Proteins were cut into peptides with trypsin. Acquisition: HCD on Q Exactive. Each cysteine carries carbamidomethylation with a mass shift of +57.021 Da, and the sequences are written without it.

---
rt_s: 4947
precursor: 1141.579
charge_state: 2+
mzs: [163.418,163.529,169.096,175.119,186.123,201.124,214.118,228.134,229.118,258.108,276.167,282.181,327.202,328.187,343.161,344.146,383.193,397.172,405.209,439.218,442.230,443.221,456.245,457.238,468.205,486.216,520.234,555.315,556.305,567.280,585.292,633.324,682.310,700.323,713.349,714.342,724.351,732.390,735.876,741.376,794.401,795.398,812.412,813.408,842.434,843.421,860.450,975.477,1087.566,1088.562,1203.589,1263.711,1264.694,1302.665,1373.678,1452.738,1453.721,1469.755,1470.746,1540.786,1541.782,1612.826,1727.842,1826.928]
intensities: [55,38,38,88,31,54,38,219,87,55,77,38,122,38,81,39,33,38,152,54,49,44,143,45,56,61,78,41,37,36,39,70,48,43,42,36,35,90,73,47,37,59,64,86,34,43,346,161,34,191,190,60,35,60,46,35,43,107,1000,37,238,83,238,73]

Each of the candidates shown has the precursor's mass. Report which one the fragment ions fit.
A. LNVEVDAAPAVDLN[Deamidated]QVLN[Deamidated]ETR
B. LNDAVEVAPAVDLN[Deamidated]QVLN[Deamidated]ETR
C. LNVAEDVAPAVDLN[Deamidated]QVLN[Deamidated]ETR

Answer: A, LNVEVDAAPAVDLN[Deamidated]QVLN[Deamidated]ETR. The b and y ions that match come to 24 for A, 19 for B and 19 for C.

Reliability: very high
Ion assignments:
1470.746: y13
860.450: y7
1727.842: y16
1541.782: y14
228.134: b2
1088.562: y9
1203.589: y10
975.477: y8
405.209: y3
456.245: b4
327.202: b3
732.390: y6
175.119: y1
229.118: internal VE
1612.826: y15
343.161: internal NVE
520.234: y4
276.167: y2
735.876: y13++
1826.928: y17
633.324: y5
812.412: b8
1302.665: y11
795.398: b8-NH3
258.108: internal DAA
439.218: b4-NH3
201.124: internal VE-CO
442.230: internal NVEV
741.376: b7
1373.678: y12
843.421: y7-NH3
1453.721: y13-NH3
555.315: b5
344.146: internal EVD
214.118: internal NV
169.096: internal AP
328.187: internal VEV
794.401: b8-H2O
724.351: b7-NH3
1452.738: y13-H2O
842.434: y7-H2O
383.193: internal PAVD
186.123: internal NV-CO